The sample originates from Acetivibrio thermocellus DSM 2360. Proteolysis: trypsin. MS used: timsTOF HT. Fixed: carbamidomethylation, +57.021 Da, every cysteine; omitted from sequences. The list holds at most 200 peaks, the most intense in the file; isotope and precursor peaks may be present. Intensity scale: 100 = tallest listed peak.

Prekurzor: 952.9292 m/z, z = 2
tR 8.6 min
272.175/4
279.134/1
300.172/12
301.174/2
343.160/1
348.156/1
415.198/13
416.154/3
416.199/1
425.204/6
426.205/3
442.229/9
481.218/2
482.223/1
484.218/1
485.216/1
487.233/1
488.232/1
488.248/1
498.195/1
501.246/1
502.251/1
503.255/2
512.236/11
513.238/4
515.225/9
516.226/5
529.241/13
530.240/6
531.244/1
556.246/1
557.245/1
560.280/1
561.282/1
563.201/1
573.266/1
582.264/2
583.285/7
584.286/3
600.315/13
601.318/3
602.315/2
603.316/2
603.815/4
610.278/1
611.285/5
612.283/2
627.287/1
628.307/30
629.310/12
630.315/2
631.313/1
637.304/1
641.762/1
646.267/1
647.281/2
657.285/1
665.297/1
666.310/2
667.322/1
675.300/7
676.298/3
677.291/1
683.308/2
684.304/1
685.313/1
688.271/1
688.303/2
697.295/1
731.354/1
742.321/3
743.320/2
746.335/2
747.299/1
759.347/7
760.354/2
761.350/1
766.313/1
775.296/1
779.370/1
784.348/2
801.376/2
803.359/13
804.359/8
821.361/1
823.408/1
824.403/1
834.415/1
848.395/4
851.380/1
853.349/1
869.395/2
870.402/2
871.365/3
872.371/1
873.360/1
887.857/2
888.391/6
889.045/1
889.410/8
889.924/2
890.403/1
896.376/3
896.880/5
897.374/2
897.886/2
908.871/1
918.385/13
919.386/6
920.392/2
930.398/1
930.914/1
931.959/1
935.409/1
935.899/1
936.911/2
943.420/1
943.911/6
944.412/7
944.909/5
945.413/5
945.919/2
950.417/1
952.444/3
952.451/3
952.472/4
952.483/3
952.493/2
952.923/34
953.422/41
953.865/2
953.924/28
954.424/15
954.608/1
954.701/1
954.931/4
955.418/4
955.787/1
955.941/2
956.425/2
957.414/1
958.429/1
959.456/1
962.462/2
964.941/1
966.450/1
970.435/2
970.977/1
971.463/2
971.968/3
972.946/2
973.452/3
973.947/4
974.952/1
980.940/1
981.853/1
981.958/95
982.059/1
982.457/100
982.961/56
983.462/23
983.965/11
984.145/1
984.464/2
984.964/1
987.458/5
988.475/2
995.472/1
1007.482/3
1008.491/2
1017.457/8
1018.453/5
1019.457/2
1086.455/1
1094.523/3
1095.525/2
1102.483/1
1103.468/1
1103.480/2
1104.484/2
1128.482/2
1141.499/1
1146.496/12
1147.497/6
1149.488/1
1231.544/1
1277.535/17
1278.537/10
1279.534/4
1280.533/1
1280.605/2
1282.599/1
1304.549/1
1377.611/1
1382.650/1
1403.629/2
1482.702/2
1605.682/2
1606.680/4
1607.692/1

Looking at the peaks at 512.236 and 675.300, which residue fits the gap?
Delta = 163.064; match: tyrosine (Y) (residue mass 163.063).

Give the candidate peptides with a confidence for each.
IWDNVMEVDGAYSYDK - 99%

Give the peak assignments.
  272.175 a2
  300.172 b2
  301.174 b2 13C
  343.160 internal-VDGA
  415.198 b3
  416.154 internal-WDN
  416.199 b3 13C
  425.204 y3
  426.205 y3 13C
  501.246 a4
  512.236 y4
  513.238 y4 13C
  515.225 internal-WDNV
  516.226 internal-WDNV 13C
  529.241 b4
  530.240 b4 13C
  531.244 b4 13C2
  600.315 a5
  601.318 a5 13C
  611.285 b5-NH3
  612.283 b5-NH3 13C
  628.307 b5
  629.310 b5 13C
  630.315 b5 13C2
  631.313 b5 13C3
  657.285 y5-H2O
  675.300 y5
  676.298 y5 13C
  731.354 a6
  742.321 b6-NH3
  743.320 b6-NH3 13C
  746.335 y6
  759.347 b6
  760.354 b6 13C
  803.359 y7
  804.359 y7 13C
  871.365 b7-NH3
  872.371 b7-NH3 13C
  888.391 b7
  896.376 y15^2+
  896.880 y15^2+ 13C
  897.374 y15^2+ 13C2
  918.385 y8
  919.386 y8 13C
  920.392 y8 13C2
  943.911 parent-H2O^2+
  944.412 parent-H2O^2+ 13C
  944.909 parent-H2O^2+ 13C2
  945.413 parent-H2O^2+ 13C3
  952.923 parent^2+
  953.422 parent^2+ 13C
  953.924 parent^2+ 13C2
  954.424 parent^2+ 13C3
  970.435 b8-NH3
  987.458 b8
  1017.457 y9
  1018.453 y9 13C
  1019.457 y9 13C2
  1102.483 b9
  1128.482 y10-H2O
  1141.499 b10-H2O
  1146.496 y10
  1147.497 y10 13C
  1277.535 y11
  1278.537 y11 13C
  1279.534 y11 13C2
  1280.533 y11 13C3
  1605.682 y14
  1606.680 y14 13C
  1607.692 y14 13C2

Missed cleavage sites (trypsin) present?
None.